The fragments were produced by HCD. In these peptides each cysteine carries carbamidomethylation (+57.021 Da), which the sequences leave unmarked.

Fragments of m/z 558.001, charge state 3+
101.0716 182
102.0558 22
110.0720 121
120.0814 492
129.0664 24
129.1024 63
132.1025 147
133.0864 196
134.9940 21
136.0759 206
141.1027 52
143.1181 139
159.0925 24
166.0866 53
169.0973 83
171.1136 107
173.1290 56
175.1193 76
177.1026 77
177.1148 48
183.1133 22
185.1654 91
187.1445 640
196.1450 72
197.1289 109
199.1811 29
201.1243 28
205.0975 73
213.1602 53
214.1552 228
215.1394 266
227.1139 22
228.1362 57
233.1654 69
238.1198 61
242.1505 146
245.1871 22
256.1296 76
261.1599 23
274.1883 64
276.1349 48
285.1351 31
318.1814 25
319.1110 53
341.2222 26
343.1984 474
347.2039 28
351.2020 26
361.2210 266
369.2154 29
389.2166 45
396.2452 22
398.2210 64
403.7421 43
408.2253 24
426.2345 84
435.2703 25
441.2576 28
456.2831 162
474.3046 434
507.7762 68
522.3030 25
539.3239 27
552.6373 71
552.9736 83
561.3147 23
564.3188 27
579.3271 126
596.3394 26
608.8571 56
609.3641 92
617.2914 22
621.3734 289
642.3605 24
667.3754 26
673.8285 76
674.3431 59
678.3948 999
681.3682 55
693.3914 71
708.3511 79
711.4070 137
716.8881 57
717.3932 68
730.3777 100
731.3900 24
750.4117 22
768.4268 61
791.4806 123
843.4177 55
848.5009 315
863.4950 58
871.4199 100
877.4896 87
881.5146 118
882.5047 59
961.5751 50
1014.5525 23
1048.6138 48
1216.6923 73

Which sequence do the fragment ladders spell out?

At charge 3+, a precursor m/z of 558.001 gives a neutral mass of 1670.981 Da.

y series, C-terminal residue first, counted from water plus a proton (19.018):
y2 274.1883: +255.1705 = a mass that would fit R + V
y3 361.2210: +87.0327 = S
y4 474.3046: +113.0836 = L/I
y5 621.3734: +147.0688 = F
y6 678.3948: +57.0214 = G
y7 791.4806: +113.0858 = L/I
y8 848.5009: +57.0203 = G
y10 1048.6138: +200.1129 = a mass that would fit L/I + S, or T + V
Subtract the last y ion from the whole peptide (MH+): 623.37 = a gap (residues unknown)

Start at 1.007 (a proton) and follow the b series from the N-terminus:
b2 215.1394: +214.1321 = a mass that would fit L/I + T
b3 343.1984: +128.0590 = Q
b4 456.2831: +113.0847 = L/I
b? 711.4070: +255.1239 = a gap (residues unknown)
b? 881.5146: +170.1076 = a mass that would fit A + V, or G + L/I

Between the cleavages of b 456.2831 and y 1048.6138, by the precursor mass: 168.10 = a mass that would fit A + P
Between the cleavages of b 711.4070 and y 1048.6138, by the precursor mass: 87.03 = S
Between the cleavages of b 711.4070 and y 848.5009, by the precursor mass: 113.09 = L/I

Reading, N- to C-terminus: [gap 214.1321]QL[gap 168.10]SLGLGFLS[gap 255.1705] (unresolved stretches are given as masses). I and L are not distinguished.

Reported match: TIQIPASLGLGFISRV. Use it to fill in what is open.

- TI: calculated 214.132, observed 214.1321
- PA: calculated 168.090, observed 168.10
- RV: calculated 255.170, observed 255.1705
Total: 1670.972 Da calculated, 1670.981 Da from the precursor.

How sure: 99%
Peaks accounted for:
  101.0716 immonium Q
  120.0814 immonium F
  141.1027 PA-CO internal
  143.1181 LG-CO internal
  169.0973 PA internal
  171.1136 LG internal
  173.1290 SL-CO internal
  177.1026 GF-CO internal
  183.1133 SL-H2O internal
  187.1445 a2
  197.1289 b2-H2O
  201.1243 SL internal
  205.0975 GF internal
  214.1552 IQ-CO internal
  215.1394 b2
  228.1362 GLG internal
  233.1654 FI-CO internal
  238.1198 PAS-H2O internal
  242.1505 IQ internal
  256.1296 PAS internal
  261.1599 FI internal
  274.1883 y2
  318.1814 LGF internal
  343.1984 b3
  361.2210 y3
  369.2154 IPAS internal
  396.2452 y7++
  426.2345 PASLG internal
  456.2831 b4
  474.3046 y4
  539.3239 PASLGL internal
  608.8571 y12++
  621.3734 y5
  678.3948 y6
  693.3914 b7-H2O
  711.4070 b7
  791.4806 y7
  848.5009 y8
  863.4950 b9-H2O
  881.5146 b9
  1048.6138 y10